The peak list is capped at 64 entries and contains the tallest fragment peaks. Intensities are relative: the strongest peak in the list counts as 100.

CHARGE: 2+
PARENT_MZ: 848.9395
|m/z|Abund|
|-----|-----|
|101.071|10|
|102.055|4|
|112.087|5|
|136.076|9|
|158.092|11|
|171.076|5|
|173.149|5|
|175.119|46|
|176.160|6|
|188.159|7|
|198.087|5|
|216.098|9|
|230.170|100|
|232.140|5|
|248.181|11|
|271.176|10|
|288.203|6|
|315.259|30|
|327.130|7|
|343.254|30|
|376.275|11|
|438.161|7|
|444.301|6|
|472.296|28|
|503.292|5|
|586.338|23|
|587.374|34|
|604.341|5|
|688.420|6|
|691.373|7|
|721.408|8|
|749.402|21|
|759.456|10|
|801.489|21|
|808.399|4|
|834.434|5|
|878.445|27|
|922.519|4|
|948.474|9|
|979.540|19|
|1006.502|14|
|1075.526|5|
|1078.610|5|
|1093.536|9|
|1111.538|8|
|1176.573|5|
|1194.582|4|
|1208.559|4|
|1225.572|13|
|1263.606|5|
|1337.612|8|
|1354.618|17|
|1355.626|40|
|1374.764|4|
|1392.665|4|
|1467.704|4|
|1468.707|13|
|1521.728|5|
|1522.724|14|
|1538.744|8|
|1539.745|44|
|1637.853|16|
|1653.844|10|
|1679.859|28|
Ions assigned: 175.119 -> y(1)+ +R, 288.203 -> y(2)+ +L, 503.292 -> y(4)+ +SQ, 604.341 -> y(5)+ +T, 691.373 -> y(6)+ +S, 948.474 -> y(8)+ +EQ, 1111.538 -> y(9)+ +Y, 1225.572 -> y(10)+ +N, 1354.618 -> y(11)+ +E, 343.254 -> b(1)+ +[TMT6plex]-I, 472.296 -> b(2)+ +E, 586.338 -> b(3)+ +N, 749.402 -> b(4)+ +Y, 878.445 -> b(5)+ +E, 1006.502 -> b(6)+ +Q, 1093.536 -> b(7)+ +S, 1194.582 -> b(8)+ +T, 158.092 -> y(1)-NH3+, 271.176 -> y(2)-NH3+, 1208.559 -> y(10)-NH3+, 1075.526 -> b(7)-H2O+, 1176.573 -> b(8)-H2O+, 1263.606 -> b(9)-H2O+, 315.259 -> a(1)+, 444.301 -> a(2)+, 721.408 -> a(4)+, 198.087 -> internal QS-H2O, 216.098 -> internal QS, 101.071 -> imm Q, 102.055 -> imm E, 112.087 -> imm R-NH3, 136.076 -> imm Y, 230.170 -> whole tag
Candidate peptides: {"[TMT6plex]-IENYEQSTSQLR": "near certain"}
Mods: a TMT 6/10/11-plex tag on the N-terminus | Chemical formula: C69[13C]4H118N19[15N]O26 | Calculated monoisotopic mass: 1695.8631 Da | Backbone bonds with an ion: 10 of 11 | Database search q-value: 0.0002 | Observed mass: 1695.864 Da

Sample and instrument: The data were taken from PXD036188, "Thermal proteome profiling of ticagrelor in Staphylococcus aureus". Organism(s): Staphylococcus aureus. Sample details: tmt mix: ticagrelor doses and temperatures (2D thermal proteome profiling). Protease: trypsin. Recorded on Q Exactive.